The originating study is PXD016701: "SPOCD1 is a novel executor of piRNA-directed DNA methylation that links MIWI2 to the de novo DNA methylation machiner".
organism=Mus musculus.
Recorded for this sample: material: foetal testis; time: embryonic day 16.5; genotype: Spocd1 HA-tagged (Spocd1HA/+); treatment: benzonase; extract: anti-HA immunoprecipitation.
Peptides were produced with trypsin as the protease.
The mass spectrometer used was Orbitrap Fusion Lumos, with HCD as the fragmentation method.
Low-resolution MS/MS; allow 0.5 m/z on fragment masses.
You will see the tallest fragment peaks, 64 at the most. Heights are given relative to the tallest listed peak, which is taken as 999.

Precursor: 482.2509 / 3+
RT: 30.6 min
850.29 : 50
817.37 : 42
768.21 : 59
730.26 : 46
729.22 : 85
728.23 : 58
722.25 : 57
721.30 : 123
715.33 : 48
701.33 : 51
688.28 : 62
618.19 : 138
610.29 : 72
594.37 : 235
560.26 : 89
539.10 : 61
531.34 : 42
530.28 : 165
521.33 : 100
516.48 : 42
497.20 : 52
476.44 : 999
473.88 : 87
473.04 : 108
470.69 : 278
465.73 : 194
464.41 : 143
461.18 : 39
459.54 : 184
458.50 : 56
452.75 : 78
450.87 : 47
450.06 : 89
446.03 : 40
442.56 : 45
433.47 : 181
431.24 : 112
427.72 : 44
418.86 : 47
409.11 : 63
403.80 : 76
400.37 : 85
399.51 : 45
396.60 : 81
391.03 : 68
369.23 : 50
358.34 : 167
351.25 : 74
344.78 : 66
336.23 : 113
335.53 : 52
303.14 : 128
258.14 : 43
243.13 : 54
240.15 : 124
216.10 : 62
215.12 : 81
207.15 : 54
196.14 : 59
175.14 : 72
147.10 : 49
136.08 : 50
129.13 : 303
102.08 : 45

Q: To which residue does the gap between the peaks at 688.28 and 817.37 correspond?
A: Difference 129.09, in line with glutamate (E) (residue mass 129.04).

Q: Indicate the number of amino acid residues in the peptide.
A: Peptide length = 12 residues.

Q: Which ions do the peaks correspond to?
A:
mz,ion
102.08,a(1)
175.14,y(1)
215.12,y(2)-17
240.15,b(2)-18
303.14,y(3)
344.78,y(6)^2
396.60,y(10)^3
400.37,y(7)-18^2
431.24,y(4)
465.73,y(8)^2
476.44,parent-18^3
497.20,b(4)-18
521.33,y(9)-18^2
530.28,y(9)^2
560.26,y(5)
594.37,y(10)^2
610.29,b(5)-18
688.28,y(6)
817.37,y(7)

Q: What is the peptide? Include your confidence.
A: EQKELEQEKAGR (0.99)

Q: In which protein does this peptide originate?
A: Nuclear mitotic apparatus protein 1 (Numa1, E9Q7G0), residues 747 to 758.

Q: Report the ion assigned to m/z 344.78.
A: That peak, m/z 344.78, is y(6)^2: the last 6 residues (QEKAGR), charge 2+.

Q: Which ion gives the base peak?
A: At m/z 476.44: parent-18^3, corresponding to the whole peptide after loss of water.